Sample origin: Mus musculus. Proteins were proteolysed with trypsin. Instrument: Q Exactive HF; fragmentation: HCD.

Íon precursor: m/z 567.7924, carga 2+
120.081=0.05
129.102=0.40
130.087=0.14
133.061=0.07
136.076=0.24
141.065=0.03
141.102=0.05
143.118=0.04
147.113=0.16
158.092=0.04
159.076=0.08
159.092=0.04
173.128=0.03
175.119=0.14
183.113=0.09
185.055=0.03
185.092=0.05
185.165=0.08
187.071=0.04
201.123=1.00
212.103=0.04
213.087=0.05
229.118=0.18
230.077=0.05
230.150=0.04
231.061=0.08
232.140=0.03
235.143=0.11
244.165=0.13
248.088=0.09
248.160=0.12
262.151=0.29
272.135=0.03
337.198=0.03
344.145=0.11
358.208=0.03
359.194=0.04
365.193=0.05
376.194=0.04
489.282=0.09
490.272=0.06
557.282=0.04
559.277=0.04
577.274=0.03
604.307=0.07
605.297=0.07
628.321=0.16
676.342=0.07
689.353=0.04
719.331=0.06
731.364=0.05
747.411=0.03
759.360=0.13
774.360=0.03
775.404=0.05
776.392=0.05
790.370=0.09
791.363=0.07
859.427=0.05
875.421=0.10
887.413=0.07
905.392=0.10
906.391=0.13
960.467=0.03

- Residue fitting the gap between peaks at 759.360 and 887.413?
  The residue mass of glutamine (Q) is 128.059, which matches the gap of 128.053.

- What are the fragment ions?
  y1+ +K	147.113
y2+ +T	248.160
b2+ +RD	272.135
b4+ +WV	557.282
b5+ +A	628.321
b6+ +M	759.360
b7+ +Q	887.413
y1-H2O+	129.102
y1-NH3+	130.087
y2-H2O+	230.150
y3-H2O+	358.208
y3-NH3+	359.194
y8-H2O+	960.467
a6+	731.364
a7+	859.427
p-NH3++	559.277
Imm-W	159.092

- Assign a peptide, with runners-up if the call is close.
  RDWVAMQTK
Conf.: 99%